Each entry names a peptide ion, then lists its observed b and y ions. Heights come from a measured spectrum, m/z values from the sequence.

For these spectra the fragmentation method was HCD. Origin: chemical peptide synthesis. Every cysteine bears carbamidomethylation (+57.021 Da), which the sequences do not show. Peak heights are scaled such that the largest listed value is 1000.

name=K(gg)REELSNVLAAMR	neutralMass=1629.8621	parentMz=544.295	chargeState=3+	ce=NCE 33
idx,m/z (Th),Height,annotation
1,175.119,100,y1
2,281.163,20,y5^2
3,306.159,30,y2
4,329.169,30,b4^2
5,377.197,220,y3
6,385.711,60,b5^2
7,429.227,70,b6^2
8,448.234,850,y4
9,486.249,190,b7^2
10,528.289,10,b3
11,561.318,1000,y5
12,657.331,140,b4
13,660.386,170,y6
14,770.416,140,b5
15,774.429,110,y7
16,857.448,120,b6
17,861.461,60,y8
18,971.490,340,b7
19,1070.559,90,b8
//

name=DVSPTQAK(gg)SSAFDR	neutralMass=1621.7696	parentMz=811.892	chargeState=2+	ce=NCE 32
idx,m/z (Th),Height,annotation
1,175.119,180,y1
2,215.103,300,b2
3,290.146,70,y2
4,302.135,80,b3
5,399.187,10,b4
6,437.214,100,y3
7,498.249,10,y8^2
8,500.235,10,b5
9,508.251,90,y4
10,562.278,40,y9^2
11,595.283,200,y5
12,612.802,120,y10^2
13,661.328,1000,y11^2
14,682.315,590,y6
15,699.331,30,b7
16,704.844,350,y12^2
17,754.379,20,y13^2
18,924.453,480,y7
19,941.469,20,b8
20,995.490,680,y8
21,1123.549,320,y9
22,1224.597,220,y10
23,1321.650,470,y11
24,1408.682,110,y12
//

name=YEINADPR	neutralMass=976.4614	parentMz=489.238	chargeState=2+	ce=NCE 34
idx,m/z (Th),Height,annotation
1,175.119,80,y1
2,272.172,1000,y2
3,293.113,210,b2
4,458.236,10,y4
5,572.279,70,y5
6,685.363,100,y6
7,814.405,30,y7
//

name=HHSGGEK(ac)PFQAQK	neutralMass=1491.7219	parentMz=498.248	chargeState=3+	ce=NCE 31
idx,m/z (Th),Height,annotation
1,147.113,60,y1
2,275.125,360,b2
3,275.171,40,y2
4,303.125,20,b6^2
5,346.208,110,y3
6,359.698,280,y6^2
7,362.157,40,b3
8,388.178,260,b7^2
9,419.179,30,b4
10,436.704,10,b8^2
11,444.751,40,y7^2
12,474.267,120,y4
13,476.200,50,b5
14,510.238,10,b9^2
15,574.268,10,b10^2
16,605.243,200,b6
17,621.336,180,y5
18,718.388,1000,y6
19,775.348,180,b7
20,888.494,20,y7
//

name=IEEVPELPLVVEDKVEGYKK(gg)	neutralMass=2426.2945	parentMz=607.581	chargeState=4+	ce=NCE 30
idx,m/z (Th),Height,annotation
1,243.134,170,b2
2,372.177,260,b3
3,389.251,70,y2
4,436.898,40,y10^3
5,471.245,310,b4
6,483.274,30,y7^2
7,539.966,890,y13^3
8,540.788,90,y8^2
9,568.298,70,b5
10,577.661,30,y14^3
11,605.309,180,y9^2
12,609.336,120,y4
13,653.026,250,y16^3
14,654.843,660,y10^2
15,697.340,310,b6
16,704.378,900,y11^2
17,738.378,170,y5
18,760.920,360,y12^2
19,809.446,1000,y13^2
20,810.424,660,b7
21,837.446,110,y6
22,865.988,80,y14^2
23,965.541,30,y7
24,979.036,100,y16^2
25,1020.561,40,b9
26,1080.568,50,y8
27,1209.611,40,y9
//

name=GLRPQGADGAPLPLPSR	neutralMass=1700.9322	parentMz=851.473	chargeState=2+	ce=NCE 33
idx,m/z (Th),Height,annotation
1,175.119,111,y1
2,327.214,444,b3
3,359.204,111,y3
4,552.325,111,b5
5,569.341,111,y5
6,688.370,222,y14^2
7,779.477,222,y7
8,795.411,1000,b8
9,907.536,1000,y9
10,923.469,111,b10
11,1133.606,222,b12
12,1343.743,222,b14
13,1375.733,444,y14
//

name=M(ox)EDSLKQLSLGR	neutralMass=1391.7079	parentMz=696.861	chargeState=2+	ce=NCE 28
idx,m/z (Th),Height,annotation
1,175.119,190,y1
2,232.140,220,y2
3,277.085,260,b2
4,345.224,150,y3
5,392.112,320,b3
6,401.251,40,y7^2
7,432.257,540,y4
8,457.793,30,y8^2
9,479.144,220,b4
10,501.309,220,y9^2
11,545.341,510,y5
12,558.822,500,y10^2
13,592.228,120,b5
14,623.344,140,y11^2
15,673.399,1000,y6
16,720.323,70,b6
17,801.494,750,y7
18,848.382,150,b7
19,914.578,230,y8
20,961.466,140,b8
21,1001.610,380,y9
22,1048.498,40,b9
23,1116.637,300,y10
24,1161.582,30,b10
25,1245.680,50,y11
//

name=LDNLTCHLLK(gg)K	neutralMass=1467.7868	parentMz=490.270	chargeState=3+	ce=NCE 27
idx,m/z (Th),Height,annotation
1,147.113,140,y1
2,229.118,240,b2
3,343.161,60,b3
4,389.251,80,y2
5,456.245,20,b4
6,456.758,50,y6^2
7,502.335,90,y3
8,507.282,270,y7^2
9,563.824,190,y8^2
10,615.419,70,y4
11,620.845,680,y9^2
12,678.359,1000,y10^2
13,752.478,80,y5
14,912.508,70,y6
15,967.467,30,b8
16,1013.556,90,y7
//

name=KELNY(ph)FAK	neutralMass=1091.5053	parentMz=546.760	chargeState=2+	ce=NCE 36
idx,m/z (Th),Height,annotation
1,147.113,667,y1
2,218.150,412,y2
3,258.145,137,b2
4,364.654,98,b5^2
5,365.218,412,y3
6,371.229,98,b3
7,485.272,78,b4
8,608.248,334,y4
9,722.291,549,y5
10,728.302,314,b5
11,835.375,1000,y6
12,875.370,137,b6
13,946.407,510,b7
14,964.418,471,y7
//

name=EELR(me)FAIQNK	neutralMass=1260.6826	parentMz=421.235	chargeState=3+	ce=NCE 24
idx,m/z (Th),Height,annotation
1,147.113,30,y1
2,251.653,80,y4^2
3,259.092,20,b2
4,261.156,180,y2
5,389.214,200,y3
6,437.245,20,b7^2
7,445.764,450,y7^2
8,502.298,1000,y4
9,566.827,90,y9^2
10,573.336,160,y5
11,720.404,90,y6
12,760.399,20,b6
//

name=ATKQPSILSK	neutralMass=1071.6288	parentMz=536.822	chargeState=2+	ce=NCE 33
idx,m/z (Th),Height,annotation
1,147.113,110,y1
2,173.092,60,b2
3,234.145,220,y2
4,301.187,70,b3
5,347.229,140,y3
6,429.246,260,b4
7,450.779,160,y8^2
8,460.313,40,y4
9,501.303,70,y9^2
10,547.345,60,y5
11,613.330,20,b6
12,644.398,1000,y6
13,726.414,50,b7
14,772.456,180,y7
15,839.499,20,b8
16,900.551,140,y8
17,1001.599,10,y9
//

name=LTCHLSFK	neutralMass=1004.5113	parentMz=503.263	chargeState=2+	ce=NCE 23
idx,m/z (Th),Height,annotation
1,147.113,200,y1
2,215.139,410,b2
3,294.181,120,y2
4,375.170,20,b3
5,381.213,230,y3
6,396.197,630,y6^2
7,446.721,910,y7^2
8,512.229,100,b4
9,625.313,180,b5
10,631.356,260,y5
11,712.345,110,b6
12,791.387,1000,y6
13,859.413,160,b7
14,892.435,340,y7
//

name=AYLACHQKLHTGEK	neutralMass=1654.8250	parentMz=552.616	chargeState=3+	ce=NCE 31
idx,m/z (Th),Height,annotation
1,147.113,20,y1
2,235.108,180,b2
3,333.177,30,y3
4,348.192,30,b3
5,434.225,50,y4
6,539.294,90,y9^2
7,571.283,40,y5
8,619.309,180,y10^2
9,654.828,560,y11^2
10,684.367,40,y6
11,711.370,1000,y12^2
12,755.367,20,b13^2
13,792.901,150,y13^2
14,812.462,40,y7
15,940.521,30,y8
16,1077.580,20,y9
//